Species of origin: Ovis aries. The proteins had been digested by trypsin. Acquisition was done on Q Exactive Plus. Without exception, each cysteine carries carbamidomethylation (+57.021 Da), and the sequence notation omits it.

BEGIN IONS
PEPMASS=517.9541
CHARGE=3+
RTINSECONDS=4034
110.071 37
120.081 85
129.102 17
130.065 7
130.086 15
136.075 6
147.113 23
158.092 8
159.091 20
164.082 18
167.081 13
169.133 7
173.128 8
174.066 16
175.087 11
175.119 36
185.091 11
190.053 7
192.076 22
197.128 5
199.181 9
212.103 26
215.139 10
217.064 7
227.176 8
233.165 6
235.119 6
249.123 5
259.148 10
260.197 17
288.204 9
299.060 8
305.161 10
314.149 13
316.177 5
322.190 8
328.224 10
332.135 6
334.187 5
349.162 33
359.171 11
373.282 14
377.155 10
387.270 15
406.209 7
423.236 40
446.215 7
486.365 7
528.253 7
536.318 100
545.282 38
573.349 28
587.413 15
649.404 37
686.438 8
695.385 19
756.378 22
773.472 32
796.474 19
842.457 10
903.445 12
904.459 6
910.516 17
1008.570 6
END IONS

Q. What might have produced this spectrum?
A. PNHPVPNFLLTFR (confidence 99%)

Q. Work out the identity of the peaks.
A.
* 175.119 = y_1
* 322.190 = y_2
* 423.236 = y_3
* 536.318 = y_4
* 649.404 = y_5
* 796.474 = y_6
* 910.516 = y_7
* 212.103 = b_2
* 349.162 = b_3
* 175.087 = b_3^2
* 446.215 = b_4
* 545.282 = b_5
* 756.378 = b_7
* 903.445 = b_8
* 158.092 = y_1-NH3
* 305.161 = y_2-NH3
* 406.209 = y_3-NH3
* 332.135 = b_3-NH3
* 528.253 = b_5-NH3
* 169.133 = internal-PV-CO
* 197.128 = internal-PV
* 199.181 = internal-LL-CO
* 215.139 = internal-LT
* 227.176 = internal-LL
* 235.119 = internal-HP
* 249.123 = internal-TF
* 328.224 = internal-LLT
* 334.187 = internal-HPV
* 359.171 = internal-PNF
* 110.071 = imm(H)
* 120.081 = imm(F)